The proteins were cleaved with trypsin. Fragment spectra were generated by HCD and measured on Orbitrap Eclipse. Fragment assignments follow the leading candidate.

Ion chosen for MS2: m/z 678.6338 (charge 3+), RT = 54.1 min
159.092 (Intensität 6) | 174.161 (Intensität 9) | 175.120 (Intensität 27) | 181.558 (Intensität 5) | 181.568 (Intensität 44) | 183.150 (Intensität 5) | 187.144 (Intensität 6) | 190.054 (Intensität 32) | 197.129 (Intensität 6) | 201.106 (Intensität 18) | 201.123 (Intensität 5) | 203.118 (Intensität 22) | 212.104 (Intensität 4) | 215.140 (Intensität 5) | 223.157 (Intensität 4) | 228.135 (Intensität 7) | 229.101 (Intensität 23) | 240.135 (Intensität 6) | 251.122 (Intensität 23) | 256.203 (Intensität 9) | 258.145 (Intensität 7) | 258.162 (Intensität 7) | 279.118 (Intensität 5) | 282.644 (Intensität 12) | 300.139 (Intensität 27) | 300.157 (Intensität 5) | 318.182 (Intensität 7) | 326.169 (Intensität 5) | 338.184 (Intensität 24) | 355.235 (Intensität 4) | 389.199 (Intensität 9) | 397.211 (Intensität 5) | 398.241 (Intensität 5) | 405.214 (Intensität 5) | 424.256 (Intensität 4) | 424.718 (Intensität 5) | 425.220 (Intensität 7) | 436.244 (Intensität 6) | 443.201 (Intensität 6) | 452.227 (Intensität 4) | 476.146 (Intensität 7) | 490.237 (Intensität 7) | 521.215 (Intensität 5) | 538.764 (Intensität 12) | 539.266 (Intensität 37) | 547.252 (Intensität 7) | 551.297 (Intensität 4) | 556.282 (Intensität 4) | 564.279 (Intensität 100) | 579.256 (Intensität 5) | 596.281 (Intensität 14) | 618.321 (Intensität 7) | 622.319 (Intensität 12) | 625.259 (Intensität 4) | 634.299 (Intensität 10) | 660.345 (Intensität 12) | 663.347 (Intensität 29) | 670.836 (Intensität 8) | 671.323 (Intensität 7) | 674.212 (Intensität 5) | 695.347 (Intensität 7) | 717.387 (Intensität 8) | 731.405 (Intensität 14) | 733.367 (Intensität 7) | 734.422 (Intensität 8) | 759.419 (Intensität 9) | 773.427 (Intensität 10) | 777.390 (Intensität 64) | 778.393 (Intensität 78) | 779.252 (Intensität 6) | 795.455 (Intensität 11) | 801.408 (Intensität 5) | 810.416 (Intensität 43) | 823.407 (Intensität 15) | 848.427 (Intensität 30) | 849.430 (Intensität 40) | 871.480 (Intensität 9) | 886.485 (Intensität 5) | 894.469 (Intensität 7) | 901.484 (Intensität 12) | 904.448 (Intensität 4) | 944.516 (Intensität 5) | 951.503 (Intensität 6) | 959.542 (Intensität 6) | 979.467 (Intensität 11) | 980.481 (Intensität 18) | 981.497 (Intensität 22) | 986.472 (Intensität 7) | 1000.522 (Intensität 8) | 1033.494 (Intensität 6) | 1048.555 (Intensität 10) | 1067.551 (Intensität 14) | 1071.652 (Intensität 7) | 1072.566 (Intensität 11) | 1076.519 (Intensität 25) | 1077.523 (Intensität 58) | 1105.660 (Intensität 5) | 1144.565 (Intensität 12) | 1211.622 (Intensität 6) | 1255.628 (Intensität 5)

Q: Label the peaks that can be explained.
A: y1 +R (175.120); y2 +Y (338.184); y4 +PE (564.279); y4^2 (282.644); y5 +V (663.347); y6 +F (810.416); y8 +SK[Acetyl] (1067.551); y10 +ST (1255.628); b1 +[Acetyl]-M[Oxidation] (190.054); b4 +DNG (476.146); b7 +TDS (779.252); y4-NH3 (547.252); b6-H2O (674.212); int(VPE) (326.169); int(SK[Acetyl]F) (405.214)

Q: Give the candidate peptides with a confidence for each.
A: [Acetyl]-M[Oxidation]DNGTDSSTSK[Acetyl]FVPEYR (confidence 0.99)

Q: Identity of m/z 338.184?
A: At m/z 338.184: y2, corresponding to the last 2 residues (YR), charge 1+.

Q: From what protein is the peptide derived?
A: Importin subunit alpha (SRP1, Q02821), residues 1 to 17.

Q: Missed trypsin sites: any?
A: No, none.

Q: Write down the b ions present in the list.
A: b1, b4 and b7.